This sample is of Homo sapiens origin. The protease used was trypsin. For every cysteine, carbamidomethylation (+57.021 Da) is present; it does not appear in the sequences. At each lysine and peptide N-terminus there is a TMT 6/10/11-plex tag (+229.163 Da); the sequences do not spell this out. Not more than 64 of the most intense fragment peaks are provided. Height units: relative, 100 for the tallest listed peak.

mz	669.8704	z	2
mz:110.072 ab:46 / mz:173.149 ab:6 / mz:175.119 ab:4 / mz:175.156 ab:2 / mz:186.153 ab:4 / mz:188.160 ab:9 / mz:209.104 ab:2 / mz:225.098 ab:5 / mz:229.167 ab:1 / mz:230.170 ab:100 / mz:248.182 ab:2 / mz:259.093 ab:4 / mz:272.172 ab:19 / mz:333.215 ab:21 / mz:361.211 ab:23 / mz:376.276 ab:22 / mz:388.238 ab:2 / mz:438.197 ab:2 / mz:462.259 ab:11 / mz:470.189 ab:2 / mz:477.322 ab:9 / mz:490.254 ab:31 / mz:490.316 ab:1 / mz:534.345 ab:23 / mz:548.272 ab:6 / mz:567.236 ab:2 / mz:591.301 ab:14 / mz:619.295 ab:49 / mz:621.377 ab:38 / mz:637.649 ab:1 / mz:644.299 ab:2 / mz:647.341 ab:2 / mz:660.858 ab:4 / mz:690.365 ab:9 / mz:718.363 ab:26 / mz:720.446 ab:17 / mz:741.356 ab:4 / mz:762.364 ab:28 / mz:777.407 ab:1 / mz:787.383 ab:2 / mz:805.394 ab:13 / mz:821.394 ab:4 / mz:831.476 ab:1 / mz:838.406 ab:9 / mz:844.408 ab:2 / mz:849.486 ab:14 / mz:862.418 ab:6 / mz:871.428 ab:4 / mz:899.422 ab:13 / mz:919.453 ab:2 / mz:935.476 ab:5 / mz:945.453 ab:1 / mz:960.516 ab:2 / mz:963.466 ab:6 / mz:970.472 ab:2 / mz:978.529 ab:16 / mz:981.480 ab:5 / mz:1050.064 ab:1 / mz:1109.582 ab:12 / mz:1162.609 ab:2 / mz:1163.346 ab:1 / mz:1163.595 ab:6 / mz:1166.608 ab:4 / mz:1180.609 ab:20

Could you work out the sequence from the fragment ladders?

The precursor is at m/z 669.8704, its charge is 2+, and its neutral mass is 1337.726 Da.

With water plus a proton (19.018) as the starting point, the y ladder from the C-terminus reads:
y1 376.276: +357.258 = K(+229.16)
y2 477.322: +101.046 = T
y3 534.345: +57.023 = G
y4 621.377: +87.032 = S
y5 720.446: +99.069 = V
y6 849.486: +129.040 = E
y7 978.529: +129.043 = E
The whole peptide (MH+) lies 360.20 above the last y ion, matching M with the terminal +229.16

b ladder, read from the N-terminal end, beginning with a proton (1.007):
b1 361.211: +360.204 = M with the terminal +229.16
b2 490.254: +129.043 = E
b3 619.295: +129.041 = E
b4 718.363: +99.068 = V
b5 805.394: +87.031 = S
b6 862.418: +57.024 = G
b7 963.466: +101.048 = T
Mass difference, last b ion to MH+ minus H2O: 357.26 = K(+229.16)

The matched peptide reads MEEVSGTK and has a calculated mass of 1337.727 Da.

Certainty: 0.99
Fragment matches: 230.170 = whole tag; 259.093 = internal-EE; 333.215 = a1; 361.211 = b1; 376.276 = y1; 462.259 = a2; 477.322 = y2; 490.254 = b2; 534.345 = y3; 591.301 = a3; 619.295 = b3; 621.377 = y4; 690.365 = a4; 718.363 = b4; 720.446 = y5; 787.383 = b5-H2O; 805.394 = b5; 831.476 = y6-H2O; 844.408 = b6-H2O; 849.486 = y6; 862.418 = b6; 935.476 = a7; 945.453 = b7-H2O; 960.516 = y7-H2O; 963.466 = b7; 978.529 = y7